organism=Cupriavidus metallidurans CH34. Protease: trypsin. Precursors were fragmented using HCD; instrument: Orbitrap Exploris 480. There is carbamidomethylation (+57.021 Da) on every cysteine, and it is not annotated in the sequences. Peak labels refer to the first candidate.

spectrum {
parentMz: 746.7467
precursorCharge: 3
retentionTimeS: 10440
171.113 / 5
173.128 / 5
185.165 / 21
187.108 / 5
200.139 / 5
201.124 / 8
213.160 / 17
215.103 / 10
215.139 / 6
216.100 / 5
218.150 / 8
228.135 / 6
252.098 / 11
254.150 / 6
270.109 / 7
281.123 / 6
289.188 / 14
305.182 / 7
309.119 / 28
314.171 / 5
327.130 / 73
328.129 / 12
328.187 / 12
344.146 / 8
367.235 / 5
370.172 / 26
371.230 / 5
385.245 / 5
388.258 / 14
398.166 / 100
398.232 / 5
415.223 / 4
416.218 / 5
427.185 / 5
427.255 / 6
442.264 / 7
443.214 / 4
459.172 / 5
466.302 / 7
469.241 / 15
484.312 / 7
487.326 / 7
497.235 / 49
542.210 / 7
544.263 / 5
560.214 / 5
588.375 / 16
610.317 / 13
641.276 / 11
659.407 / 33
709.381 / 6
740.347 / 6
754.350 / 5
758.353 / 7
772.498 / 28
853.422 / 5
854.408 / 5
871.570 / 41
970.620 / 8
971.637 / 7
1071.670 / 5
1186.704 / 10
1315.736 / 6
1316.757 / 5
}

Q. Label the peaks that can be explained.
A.
* 171.113 = internal-AV
* 185.165 = internal-VI-CO
* 187.108 = internal-VD-CO
* 200.139 = y2-H2O
* 201.124 = y2-NH3
* 213.160 = internal-VI
* 215.103 = internal-VD
* 216.100 = internal-ASG
* 218.150 = y2
* 228.135 = internal-GAV
* 252.098 = b3-H2O
* 270.109 = b3
* 289.188 = y3
* 309.119 = b4-H2O
* 314.171 = internal-VDV
* 327.130 = b4
* 328.187 = internal-IVD
* 344.146 = internal-DVE
* 370.172 = a5
* 371.230 = y4-NH3
* 385.245 = internal-VLAT
* 388.258 = y4
* 398.166 = b5
* 427.255 = internal-VIVD
* 443.214 = internal-VDVE
* 459.172 = internal-DVED
* 469.241 = a6
* 487.326 = y5
* 497.235 = b6
* 588.375 = y6
* 610.317 = b7
* 659.407 = y7
* 709.381 = b8
* 772.498 = y8
* 871.570 = y9
* 970.620 = y10
* 1071.670 = y11
* 1186.704 = y12
* 1315.736 = y13

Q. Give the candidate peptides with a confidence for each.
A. [Gln->pyro-Glu]-QASGAVIVDVEDTVVLATVVAAK
Certainty: 0.99

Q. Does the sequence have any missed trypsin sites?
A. No.

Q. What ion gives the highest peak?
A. The ion b5 gives the peak at m/z 398.166; it corresponds to the first 5 residues (QASGA), charge 1+.

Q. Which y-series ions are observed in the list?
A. y2, y3, y4, y5, y6, y7, y8, y9, y10, y11, y12 and y13.

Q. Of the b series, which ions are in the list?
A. b3, b4, b5, b6, b7 and b8.